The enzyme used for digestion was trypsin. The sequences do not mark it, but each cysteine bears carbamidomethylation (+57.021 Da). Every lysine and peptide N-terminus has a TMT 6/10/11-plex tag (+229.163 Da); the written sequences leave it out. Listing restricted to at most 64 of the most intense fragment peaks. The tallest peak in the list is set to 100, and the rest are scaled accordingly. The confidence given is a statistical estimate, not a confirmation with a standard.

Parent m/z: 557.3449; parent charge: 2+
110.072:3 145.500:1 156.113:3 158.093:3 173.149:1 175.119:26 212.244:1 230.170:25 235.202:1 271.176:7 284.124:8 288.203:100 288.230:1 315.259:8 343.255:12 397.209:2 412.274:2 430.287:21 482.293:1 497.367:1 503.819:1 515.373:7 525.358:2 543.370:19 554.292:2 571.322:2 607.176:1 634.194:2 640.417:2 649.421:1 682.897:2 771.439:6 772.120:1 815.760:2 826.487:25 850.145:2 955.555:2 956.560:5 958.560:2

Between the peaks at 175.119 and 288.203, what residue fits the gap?
With a residue mass of 113.084, leucine or isoleucine (L/I) matches the gap of 113.084.

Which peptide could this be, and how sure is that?
LSLPADIR, 99%

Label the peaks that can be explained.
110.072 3 none
145.500 1 none
156.113 3 none
158.093 3 y1-NH3
173.149 1 none
175.119 26 y1
212.244 1 none
230.170 25 intact tag
235.202 1 none
271.176 7 y2-NH3
284.124 8 int(PAD)
288.203 100 y2
288.230 1 none
315.259 8 a1
343.255 12 b1
397.209 2 int(LPAD)
412.274 2 b2-H2O
430.287 21 b2
482.293 1 none
497.367 1 none
503.819 1 none
515.373 7 a3
525.358 2 b3-H2O
543.370 19 b3
554.292 2 y5-NH3
571.322 2 y5
607.176 1 none
634.194 2 none
640.417 2 b4
649.421 1 none
682.897 2 none
771.439 6 y7
772.120 1 none
815.760 2 none
826.487 25 b6
850.145 2 none
955.555 2 none
956.560 5 none
958.560 2 none

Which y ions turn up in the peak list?
y1, y2, y5 and y7.

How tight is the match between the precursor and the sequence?
The computed m/z is 557.3451; the error is therefore -0.4 ppm.

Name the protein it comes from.
Cyclin-dependent kinase 16 (CDK16, Q00536), residues 118 to 125 (not unique: other genes encoding it, 1).